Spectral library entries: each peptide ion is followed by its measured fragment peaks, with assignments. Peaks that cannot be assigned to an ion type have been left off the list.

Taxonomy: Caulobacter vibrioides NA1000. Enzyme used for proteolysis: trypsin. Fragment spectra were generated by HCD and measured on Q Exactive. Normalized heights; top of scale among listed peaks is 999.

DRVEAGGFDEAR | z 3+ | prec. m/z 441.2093
101.071 = 23 int AG-CO
102.055 = 76 imm(E)
112.087 = 38 imm(R-NH3)
120.081 = 999 imm(F)
129.065 = 21 int AG
158.092 = 53 y1-NH3
175.119 = 175 y1
177.102 = 167 b3-H2O++
205.097 = 44 int GF
229.131 = 37 y2-NH3
235.107 = 24 int FD-CO
245.076 = 37 int DE
246.156 = 300 y2
255.108 = 47 b2-NH3
263.102 = 41 int FD
272.133 = 60 b2
319.150 = 62 y5++
343.208 = 22 a3
357.187 = 43 y3-H2O
371.202 = 44 b3
375.198 = 239 y3
472.252 = 33 a4
490.225 = 587 y4
500.242 = 200 b4
543.286 = 27 a5
571.285 = 79 b5
628.304 = 112 b6
637.293 = 95 y5
657.329 = 71 a7
685.325 = 317 b7
694.314 = 75 y6
751.336 = 54 y7
Match probability: 99%

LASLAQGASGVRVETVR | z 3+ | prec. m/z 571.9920
129.102 = 446 int GV-CO
157.097 = 53 int GV
157.134 = 302 a2
158.092 = 47 y1-NH3
159.076 = 58 int AS
173.128 = 168 int SL-CO
175.119 = 297 y1
185.128 = 322 b2
200.103 = 62 int AQ
201.123 = 135 int SL
244.166 = 126 a3
254.149 = 190 b3-H2O
272.159 = 229 b3
367.233 = 58 b4-H2O
375.235 = 29 y3
501.791 = 27 y9++
502.288 = 29 y9++ M+1
565.818 = 407 y11++
621.338 = 108 y12-NH3++
629.847 = 572 y12++
665.365 = 999 y13++
721.909 = 198 y14++
722.413 = 246 y14++ M+1
756.913 = 68 y15-NH3++
765.423 = 987 y15++
800.944 = 263 y16++
Match probability: 99%

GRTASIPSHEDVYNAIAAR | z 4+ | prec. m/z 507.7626
158.093 = 130 b3++
175.119 = 398 y1
246.156 = 123 y2
300.166 = 76 y3-NH3
317.193 = 950 y3
430.279 = 499 y4
454.238 = 95 b9++
473.249 = 133 b5
501.313 = 281 y5
518.764 = 119 b10++
558.336 = 98 a6
566.218 = 93 int PSHED
576.275 = 999 b11++
586.332 = 334 b6
615.364 = 146 y6
625.810 = 714 b12++
707.340 = 262 b13++
764.361 = 306 b14++
770.413 = 86 b8
799.877 = 129 b15++
Match probability: 99%

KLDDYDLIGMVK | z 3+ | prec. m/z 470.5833
104.053 = 85 imm(M)
129.102 = 371 y1-H2O
130.086 = 191 y1-NH3
136.075 = 888 imm(Y)
147.113 = 404 y1
246.180 = 317 y2
302.152 = 75 int IGM
357.212 = 52 b3
434.242 = 999 y4
454.228 = 70 b4-H2O
472.237 = 185 b4
547.328 = 484 y5
635.300 = 188 b5
750.330 = 510 b6
863.409 = 225 b7
Match probability: 99%